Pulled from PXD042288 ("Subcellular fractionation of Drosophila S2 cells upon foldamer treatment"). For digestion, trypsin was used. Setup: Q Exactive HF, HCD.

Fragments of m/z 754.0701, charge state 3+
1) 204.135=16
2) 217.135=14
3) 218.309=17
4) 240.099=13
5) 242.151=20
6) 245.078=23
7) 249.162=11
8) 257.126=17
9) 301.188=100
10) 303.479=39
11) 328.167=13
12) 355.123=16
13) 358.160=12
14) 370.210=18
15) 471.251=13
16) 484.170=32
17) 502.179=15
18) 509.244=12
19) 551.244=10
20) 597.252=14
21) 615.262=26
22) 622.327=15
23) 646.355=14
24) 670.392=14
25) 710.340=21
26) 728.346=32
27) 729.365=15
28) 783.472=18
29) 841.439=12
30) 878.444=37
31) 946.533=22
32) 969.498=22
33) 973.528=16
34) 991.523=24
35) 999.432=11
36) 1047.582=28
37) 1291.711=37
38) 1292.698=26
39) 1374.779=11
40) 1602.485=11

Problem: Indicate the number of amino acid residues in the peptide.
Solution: A total of 19 residues.

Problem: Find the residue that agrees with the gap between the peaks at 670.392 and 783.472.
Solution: Gap 113.080: leucine or isoleucine (L/I), residue mass 113.084.

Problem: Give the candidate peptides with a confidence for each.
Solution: EQDEILLQPFTYIQQIPGK
Estimated confidence: high, 99%
Could also be: none

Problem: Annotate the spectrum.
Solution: 204.14 = y2 +GK, 301.19 = y3 +P, 670.39 = y6 +QQI, 783.47 = y7 +I, 946.53 = y8 +Y, 1047.58 = y9 +T, 1291.71 = y11 +PF, 646.36 = y11^2+, 502.18 = b4, 615.26 = b5 +I, 728.35 = b6 +L, 841.44 = b7 +L, 969.50 = b8 +Q, 240.10 = b2-H2O, 355.12 = b3-H2O, 484.17 = b4-H2O, 597.25 = b5-H2O, 710.34 = b6-H2O, 242.15 = int. LQ, 245.08 = int. DE, 257.13 = int. QQ, 358.16 = int. DEI, 370.21 = int. IQQ, 509.24 = int. PFTY, 622.33 = int. PFTYI